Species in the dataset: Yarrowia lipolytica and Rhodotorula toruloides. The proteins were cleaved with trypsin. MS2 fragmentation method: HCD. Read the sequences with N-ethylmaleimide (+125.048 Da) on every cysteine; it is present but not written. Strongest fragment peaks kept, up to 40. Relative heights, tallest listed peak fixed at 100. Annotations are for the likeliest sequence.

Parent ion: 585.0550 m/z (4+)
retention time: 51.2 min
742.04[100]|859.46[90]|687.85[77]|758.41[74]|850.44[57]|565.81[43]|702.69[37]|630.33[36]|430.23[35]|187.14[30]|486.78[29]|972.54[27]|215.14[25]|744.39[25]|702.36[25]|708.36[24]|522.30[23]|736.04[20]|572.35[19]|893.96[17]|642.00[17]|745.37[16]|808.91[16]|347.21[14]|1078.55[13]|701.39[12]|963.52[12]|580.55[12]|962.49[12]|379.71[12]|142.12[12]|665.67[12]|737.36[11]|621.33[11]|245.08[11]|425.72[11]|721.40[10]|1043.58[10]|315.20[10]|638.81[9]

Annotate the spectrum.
{"y(3)": 315.20, "y(5)": 572.35, "y(6)": 701.39, "y(7)": 758.41, "y(7)++": 379.71, "y(8)": 859.46, "y(8)++": 430.23, "y(9)": 972.54, "y(9)++": 486.78, "y(10)": 1043.58, "y(10)++": 522.30, "y(11)++": 565.81, "y(12)++": 630.33, "y(13)++": 687.85, "y(14)++": 744.39, "y(15)++": 808.91, "y(17)++": 893.96, "y(18)++": 962.49, "y(18)+++": 642.00, "y(19)+++": 665.67, "y(20)+++": 708.36, "y(21)+++": 742.04, "b(2)": 215.14, "b(7)": 721.40, "b(8)": 850.44, "b(8)++": 425.72, "b(9)": 963.52, "b(10)": 1078.55, "y(12)-H2O++": 621.33, "b(12)-H2O++": 638.81, "a(2)": 187.14, "parent-H2O++++": 580.55, "int(DE)": 245.08}

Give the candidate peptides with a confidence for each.
LTQAHGLEIDESALTGETRPAK, probability 99%